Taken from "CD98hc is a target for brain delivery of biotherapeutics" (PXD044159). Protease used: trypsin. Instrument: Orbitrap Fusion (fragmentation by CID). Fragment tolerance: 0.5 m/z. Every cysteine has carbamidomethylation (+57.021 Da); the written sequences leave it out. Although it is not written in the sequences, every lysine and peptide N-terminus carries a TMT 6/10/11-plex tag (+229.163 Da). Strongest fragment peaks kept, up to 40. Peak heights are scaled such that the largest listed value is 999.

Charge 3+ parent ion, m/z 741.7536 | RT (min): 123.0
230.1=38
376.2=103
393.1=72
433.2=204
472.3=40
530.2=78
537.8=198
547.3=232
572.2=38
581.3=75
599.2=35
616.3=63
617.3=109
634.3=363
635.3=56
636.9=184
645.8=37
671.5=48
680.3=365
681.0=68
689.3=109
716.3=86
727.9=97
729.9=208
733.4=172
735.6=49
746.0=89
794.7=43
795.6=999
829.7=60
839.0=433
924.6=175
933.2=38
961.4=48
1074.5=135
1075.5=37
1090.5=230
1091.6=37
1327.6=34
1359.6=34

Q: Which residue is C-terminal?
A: It is lysine (K).

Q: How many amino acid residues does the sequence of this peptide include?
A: The peptide has 17 residues.

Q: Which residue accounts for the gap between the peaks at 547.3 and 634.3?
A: The residue mass of serine (S) is 87.0, which matches the gap of 87.0.

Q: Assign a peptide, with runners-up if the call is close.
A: {"TVTETSLLSESLVSNGK": "near certain, 99%"}

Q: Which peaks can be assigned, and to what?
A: 376.2: y1+; 433.2: y2+; 530.2: y3-NH3+; 537.8: b8++; 547.3: y3+; 572.2: b9-H2O++; 581.3: b9++; 616.3: y4-H2O+; 617.3: y4-NH3+; 634.3: y4+; 635.3: y4+ 13C; 636.9: b10-H2O++; 645.8: b10++; 680.3: b11-H2O++; 689.3: b11++; 716.3: y5-NH3+; 733.4: y5+; 746.0: b12++; 795.6: b13++; 839.0: b14++; 924.6: b16++; 961.4: b7+; 1074.5: b8+; 1075.5: b8+ 13C; 1359.6: b11-H2O+

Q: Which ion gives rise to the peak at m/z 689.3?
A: m/z 689.3 is b11++: the first 11 residues (TVTETSLLSES), charge 2+.

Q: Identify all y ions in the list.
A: y1, y2, y3, y4 and y5.